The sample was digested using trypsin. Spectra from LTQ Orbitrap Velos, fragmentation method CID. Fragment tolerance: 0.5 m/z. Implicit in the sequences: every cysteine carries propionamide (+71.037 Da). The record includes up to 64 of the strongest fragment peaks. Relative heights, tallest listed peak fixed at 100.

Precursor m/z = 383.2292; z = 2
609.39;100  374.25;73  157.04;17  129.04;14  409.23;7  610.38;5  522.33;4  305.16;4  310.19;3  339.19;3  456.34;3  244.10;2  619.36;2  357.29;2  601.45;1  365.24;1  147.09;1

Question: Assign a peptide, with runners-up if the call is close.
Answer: GVSIVYK
Confidence: secure

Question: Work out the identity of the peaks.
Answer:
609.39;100[y_5]  374.25;73[precursor-H2O(2+)]  157.04;17[b_2]  129.04;14[a_2 or y_1-H2O]  409.23;7[y_3]  610.38;5[y_5 M+1]  522.33;4[y_4]  305.16;4[y_5(2+)]  310.19;3[y_2]  339.19;3[b_4-H2O]  456.34;3[b_5]  244.10;2[b_3]  619.36;2[b_6]  357.29;2[b_4]  601.45;1[n/a]  365.24;1[n/a]  147.09;1[y_1]